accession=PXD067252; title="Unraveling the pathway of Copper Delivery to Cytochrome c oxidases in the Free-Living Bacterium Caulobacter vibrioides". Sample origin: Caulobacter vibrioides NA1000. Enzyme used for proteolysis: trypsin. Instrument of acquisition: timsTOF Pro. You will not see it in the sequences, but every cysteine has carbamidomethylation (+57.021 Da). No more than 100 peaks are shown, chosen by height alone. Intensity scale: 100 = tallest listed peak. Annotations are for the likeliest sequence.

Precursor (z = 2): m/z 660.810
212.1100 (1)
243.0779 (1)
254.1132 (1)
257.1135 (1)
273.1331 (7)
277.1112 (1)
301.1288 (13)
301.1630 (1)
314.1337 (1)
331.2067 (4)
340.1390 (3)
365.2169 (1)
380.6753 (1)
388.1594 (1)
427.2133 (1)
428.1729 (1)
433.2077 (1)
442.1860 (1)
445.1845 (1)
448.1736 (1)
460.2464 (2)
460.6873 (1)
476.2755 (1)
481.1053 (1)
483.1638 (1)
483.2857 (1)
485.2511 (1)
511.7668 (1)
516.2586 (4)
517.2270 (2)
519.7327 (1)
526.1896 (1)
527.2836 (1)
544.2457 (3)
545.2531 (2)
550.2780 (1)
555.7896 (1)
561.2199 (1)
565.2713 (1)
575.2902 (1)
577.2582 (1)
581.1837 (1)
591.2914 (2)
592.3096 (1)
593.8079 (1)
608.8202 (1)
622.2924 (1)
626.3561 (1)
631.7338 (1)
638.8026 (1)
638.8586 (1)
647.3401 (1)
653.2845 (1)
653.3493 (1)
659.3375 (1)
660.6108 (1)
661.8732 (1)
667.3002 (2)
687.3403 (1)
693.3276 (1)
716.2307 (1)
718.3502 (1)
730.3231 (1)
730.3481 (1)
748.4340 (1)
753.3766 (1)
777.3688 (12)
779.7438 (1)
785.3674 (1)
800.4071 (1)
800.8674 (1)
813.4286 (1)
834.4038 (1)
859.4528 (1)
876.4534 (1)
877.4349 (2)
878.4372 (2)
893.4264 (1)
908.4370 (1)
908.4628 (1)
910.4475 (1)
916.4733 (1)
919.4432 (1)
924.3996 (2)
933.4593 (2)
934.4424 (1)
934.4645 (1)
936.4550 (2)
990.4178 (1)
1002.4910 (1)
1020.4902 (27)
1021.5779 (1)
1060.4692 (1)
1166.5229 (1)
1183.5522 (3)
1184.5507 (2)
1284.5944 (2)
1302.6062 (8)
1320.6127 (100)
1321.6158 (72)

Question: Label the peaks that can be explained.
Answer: 331.21: y3, 460.25: y4, 591.29: y5, 777.37: y6, 933.46: y8, 1020.49: y9, 1183.55: y10, 301.13: b2, 388.16: b3, 445.18: b4, 544.25: b5, 730.32: b6, 990.42: b8, 380.68: y6-NH3^2, 1002.49: y9-H2O, 1166.52: y10-NH3, 273.13: a2, 516.26: a5, 1320.61: parent, 545.25: b5 13C, 934.46: y8 13C, 1184.55: y10 13C, 1321.62: parent 13C

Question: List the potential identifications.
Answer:
1) HYSGVWMEVGR 99%

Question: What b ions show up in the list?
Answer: b2, b3, b4, b5, b6 and b8.